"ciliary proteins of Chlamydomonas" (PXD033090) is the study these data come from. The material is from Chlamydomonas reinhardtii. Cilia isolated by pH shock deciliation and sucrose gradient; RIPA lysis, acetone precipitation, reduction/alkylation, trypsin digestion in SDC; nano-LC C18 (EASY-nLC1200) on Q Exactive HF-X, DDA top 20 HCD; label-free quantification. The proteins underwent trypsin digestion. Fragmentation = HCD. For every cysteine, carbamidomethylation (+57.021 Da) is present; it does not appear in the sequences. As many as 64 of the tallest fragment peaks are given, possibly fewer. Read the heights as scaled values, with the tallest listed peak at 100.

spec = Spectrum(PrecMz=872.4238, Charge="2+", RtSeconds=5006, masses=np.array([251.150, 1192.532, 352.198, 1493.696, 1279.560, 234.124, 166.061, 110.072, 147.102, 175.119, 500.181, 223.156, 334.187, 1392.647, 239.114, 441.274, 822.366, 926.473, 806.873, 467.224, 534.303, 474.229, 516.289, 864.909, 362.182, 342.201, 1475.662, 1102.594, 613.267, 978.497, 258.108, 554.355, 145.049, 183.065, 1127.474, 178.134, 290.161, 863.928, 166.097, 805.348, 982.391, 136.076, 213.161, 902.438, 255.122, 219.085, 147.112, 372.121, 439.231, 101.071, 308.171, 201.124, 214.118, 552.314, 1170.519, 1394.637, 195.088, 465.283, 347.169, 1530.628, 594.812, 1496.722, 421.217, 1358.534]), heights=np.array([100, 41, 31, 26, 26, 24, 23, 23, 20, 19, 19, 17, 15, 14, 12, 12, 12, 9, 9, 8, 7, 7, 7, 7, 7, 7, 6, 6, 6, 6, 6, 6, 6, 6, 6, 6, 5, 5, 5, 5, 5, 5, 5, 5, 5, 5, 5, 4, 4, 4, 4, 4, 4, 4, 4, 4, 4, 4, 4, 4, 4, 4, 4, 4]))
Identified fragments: 175.12 y1 +R, 467.22 y3 +YE, 822.37 y6 +PEE, 982.39 y7 +C, 1192.53 y9 +PL, 1279.56 y10 +S, 1392.65 y11 +L, 1493.70 y12 +T, 251.15 b2 +LH, 352.20 b3 +T, 465.28 b4 +L, 552.31 b5 +S, 806.87 y13-18^2, 334.19 b3-18, 534.30 b5-18, 223.16 a2, 201.12 int(LS), 239.11 int(HT), 439.23 int(HTLS), 110.07 immonium H, 136.08 immonium Y
Putative IDs:
1. LHTLSPLCPEEYER	0.99
Theoretical neutral mass: 1742.8298 Da | Precursor error: +1.9 ppm | Cleavages seen: 8 of 13 | Source protein: Cilia- and flagella-associated protein 69 ARM repeats domain-containing protein (CHLRE_03g168200v5, A0A2K3DWV9) | Residues: 645-658 | Taxon: Chlamydomonas reinhardtii | Neutral mass: 1742.833 Da | Order taken from the database: L1-H2, P6-L7, P9-E11, Y12-E13